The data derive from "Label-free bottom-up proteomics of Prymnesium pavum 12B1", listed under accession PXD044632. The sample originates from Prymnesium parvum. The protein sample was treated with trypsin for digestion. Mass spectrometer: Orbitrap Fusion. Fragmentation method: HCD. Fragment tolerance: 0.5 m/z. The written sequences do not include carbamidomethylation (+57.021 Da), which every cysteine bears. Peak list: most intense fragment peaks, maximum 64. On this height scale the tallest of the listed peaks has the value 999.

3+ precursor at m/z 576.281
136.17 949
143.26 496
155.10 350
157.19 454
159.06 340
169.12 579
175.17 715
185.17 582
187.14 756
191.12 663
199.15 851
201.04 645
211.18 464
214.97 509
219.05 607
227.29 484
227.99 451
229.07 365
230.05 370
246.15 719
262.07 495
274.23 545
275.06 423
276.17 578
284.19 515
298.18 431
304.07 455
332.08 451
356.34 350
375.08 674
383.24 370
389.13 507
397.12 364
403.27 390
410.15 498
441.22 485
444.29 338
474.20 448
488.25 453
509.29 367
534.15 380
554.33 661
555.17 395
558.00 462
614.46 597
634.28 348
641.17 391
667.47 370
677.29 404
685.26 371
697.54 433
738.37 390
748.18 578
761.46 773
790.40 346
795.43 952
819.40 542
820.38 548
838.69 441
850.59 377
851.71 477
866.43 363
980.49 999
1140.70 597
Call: VDCLVCNAGALLHER, probability 99%
Modified residues: only the fixed ones; Explained intensity: 23%; Bonds covered: 11 of 14; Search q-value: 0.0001; Source protein: Dehydrogenase/reductase SDR family member 12 (AB1Y20_012871, A0AB34ILS1); Location: 124-138; Species: Prymnesium parvum; Residues the ladder does not order: V1-C3, V5-C6
Matched peaks: 980.49 y9, 795.43 y7, 187.14 a2, 175.17 y1, 375.08 b3, 554.33 y4, 441.22 y3, 304.07 y2, 488.25 b4, 677.29 y12^2+, 738.37 y6, 667.47 y5, 866.43 y8